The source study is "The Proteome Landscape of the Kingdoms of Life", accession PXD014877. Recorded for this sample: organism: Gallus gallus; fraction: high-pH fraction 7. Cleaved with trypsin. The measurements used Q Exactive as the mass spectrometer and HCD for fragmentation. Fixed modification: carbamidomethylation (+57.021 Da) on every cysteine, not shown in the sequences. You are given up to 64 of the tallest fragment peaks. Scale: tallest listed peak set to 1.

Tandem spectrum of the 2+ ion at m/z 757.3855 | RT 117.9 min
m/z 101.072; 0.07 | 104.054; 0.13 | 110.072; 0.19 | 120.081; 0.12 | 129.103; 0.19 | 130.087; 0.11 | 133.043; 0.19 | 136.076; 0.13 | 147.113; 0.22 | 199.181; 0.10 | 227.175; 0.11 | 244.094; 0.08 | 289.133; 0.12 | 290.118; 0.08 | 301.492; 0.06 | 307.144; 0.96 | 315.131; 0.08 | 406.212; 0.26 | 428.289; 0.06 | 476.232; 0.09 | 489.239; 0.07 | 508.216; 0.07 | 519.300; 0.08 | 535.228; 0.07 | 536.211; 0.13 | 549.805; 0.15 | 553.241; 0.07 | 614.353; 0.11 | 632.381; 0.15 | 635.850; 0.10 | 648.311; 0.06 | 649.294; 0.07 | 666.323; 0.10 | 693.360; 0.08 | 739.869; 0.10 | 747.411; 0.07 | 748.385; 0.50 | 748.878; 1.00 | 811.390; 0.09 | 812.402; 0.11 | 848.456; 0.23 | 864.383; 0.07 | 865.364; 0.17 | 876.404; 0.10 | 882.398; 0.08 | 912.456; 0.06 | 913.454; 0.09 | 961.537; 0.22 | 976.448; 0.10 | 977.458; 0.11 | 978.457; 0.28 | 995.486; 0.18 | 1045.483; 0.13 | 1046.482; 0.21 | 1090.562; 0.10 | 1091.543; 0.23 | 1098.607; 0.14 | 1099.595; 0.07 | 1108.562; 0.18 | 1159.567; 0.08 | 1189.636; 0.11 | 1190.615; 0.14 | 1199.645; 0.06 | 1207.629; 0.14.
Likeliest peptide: QDATHLTDLLVCK
Match probability: 0.99
Modifications: only the fixed ones
Formula: C64H108N18O22S
Monoisotopic mass: 1512.7606 Da
Precursor error: -2.8 ppm
Matched intensity: 80%
Cleavages seen: 12 of 12
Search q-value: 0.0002
Protein: E3 ubiquitin-protein ligase listerin (LTN1, A0A8V0Y5B5)
Protein positions: 855-867
Observed mass: 1512.756 Da
Residues the ladder does not order: none
Labelled peaks: a1 (101.072), imm H (110.072), y1-H2O (129.103), y1-NH3 (130.087), imm C(cam) (133.043), y1 (147.113), LL-CO internal (199.181), LL internal (227.175), b2 (244.094), y2-H2O (289.133), y2-NH3 (290.118), y2 (307.144), b3 (315.131), y3 (406.212), b9-H2O 2+ (489.239), y4 (519.300), b5-H2O (535.228), b5-NH3 (536.211), y9 2+ (549.805), b5 (553.241), y5 (632.381), y11 2+ (635.850), b6-H2O (648.311), b6-NH3 (649.294), b6 (666.323), y12 2+ (693.360), y6 (747.411), parent-H2O 2+ (748.385), parent-NH3 2+ (748.878), y7 (848.456), b8-H2O (864.383), b8-NH3 (865.364), b8 (882.398), y8 (961.537), b9-H2O (977.458), b9-NH3 (978.457), b9 (995.486), b10-H2O (1090.562), b10-NH3 (1091.543), y9 (1098.607), b10 (1108.562), b11-H2O (1189.636), b11-NH3 (1190.615), y10 (1199.645), b11 (1207.629)